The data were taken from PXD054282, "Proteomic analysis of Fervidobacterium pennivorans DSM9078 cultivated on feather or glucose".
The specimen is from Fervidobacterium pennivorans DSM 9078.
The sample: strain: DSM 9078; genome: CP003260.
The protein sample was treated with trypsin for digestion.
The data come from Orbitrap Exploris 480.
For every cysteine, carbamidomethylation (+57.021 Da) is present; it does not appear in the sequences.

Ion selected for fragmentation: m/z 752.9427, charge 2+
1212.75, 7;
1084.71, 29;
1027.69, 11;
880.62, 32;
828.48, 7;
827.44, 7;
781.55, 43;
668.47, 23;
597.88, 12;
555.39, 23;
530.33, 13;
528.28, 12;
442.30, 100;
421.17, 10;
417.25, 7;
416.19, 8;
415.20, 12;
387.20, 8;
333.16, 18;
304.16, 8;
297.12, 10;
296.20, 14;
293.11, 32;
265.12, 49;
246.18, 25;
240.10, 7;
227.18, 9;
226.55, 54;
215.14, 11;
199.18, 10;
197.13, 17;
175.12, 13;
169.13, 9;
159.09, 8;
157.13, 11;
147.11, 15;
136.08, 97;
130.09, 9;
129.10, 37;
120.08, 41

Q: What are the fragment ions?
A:
147.11 → y(1)
246.18 → y(2)
442.30 → y(4)
555.39 → y(5)
668.47 → y(6)
781.55 → y(7)
880.62 → y(8)
1027.69 → y(9)
1084.71 → y(10)
293.11 → b(2)
421.17 → b(3)
129.10 → y(1)-H2O
130.09 → y(1)-NH3
265.12 → a(2)
169.13 → internal PV-CO
197.13 → internal PV
199.18 → internal LL-CO
227.18 → internal LL
296.20 → internal PVV
304.16 → internal GFV
333.16 → internal QGF
417.25 → internal GFVL
120.08 → F immonium
136.08 → Y immonium

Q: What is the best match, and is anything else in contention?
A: YEQGFVLLLPVVK (0.99)

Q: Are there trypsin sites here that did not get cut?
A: Zero.